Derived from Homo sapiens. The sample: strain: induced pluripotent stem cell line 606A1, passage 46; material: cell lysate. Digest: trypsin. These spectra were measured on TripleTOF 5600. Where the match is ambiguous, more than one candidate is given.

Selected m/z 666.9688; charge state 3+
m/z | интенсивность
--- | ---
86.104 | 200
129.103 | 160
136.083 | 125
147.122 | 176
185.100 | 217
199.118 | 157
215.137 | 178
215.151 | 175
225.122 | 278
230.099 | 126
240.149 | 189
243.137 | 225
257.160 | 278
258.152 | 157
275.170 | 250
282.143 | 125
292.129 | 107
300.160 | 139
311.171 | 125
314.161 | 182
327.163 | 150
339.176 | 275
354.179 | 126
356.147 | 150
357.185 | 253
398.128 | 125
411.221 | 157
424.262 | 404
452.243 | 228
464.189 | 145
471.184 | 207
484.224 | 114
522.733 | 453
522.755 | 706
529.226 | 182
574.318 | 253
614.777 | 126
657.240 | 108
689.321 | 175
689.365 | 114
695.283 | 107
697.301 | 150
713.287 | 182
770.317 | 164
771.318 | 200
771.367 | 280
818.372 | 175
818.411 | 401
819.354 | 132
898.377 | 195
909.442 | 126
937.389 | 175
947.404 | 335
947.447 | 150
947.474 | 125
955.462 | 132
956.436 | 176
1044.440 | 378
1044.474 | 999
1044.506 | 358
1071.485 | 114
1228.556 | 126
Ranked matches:
#1 ELGGLEGDPSPEEDEGIQK - 0.90
Modifications: none
Error: -11.0 ppm
Share of listed intensity explained: 36%
Bond coverage: 7 of 18
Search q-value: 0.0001
Species: Homo sapiens
What each peak is: [(129.10, "y1-H2O"), (215.14, "a2"), (225.12, "b2-H2O"), (243.14, "b2"), (257.16, "y2-H2O"), (275.17, "y2"), (282.14, "b3-H2O"), (300.16, "b3"), (356.15, "int PEE"), (452.24, "b5-H2O"), (522.76, "y9++"), (574.32, "y5"), (614.78, "y11++"), (657.24, "int PEEDEG"), (771.37, "b8"), (947.45, "y8"), (1044.47, "y9"), (1228.56, "y11")]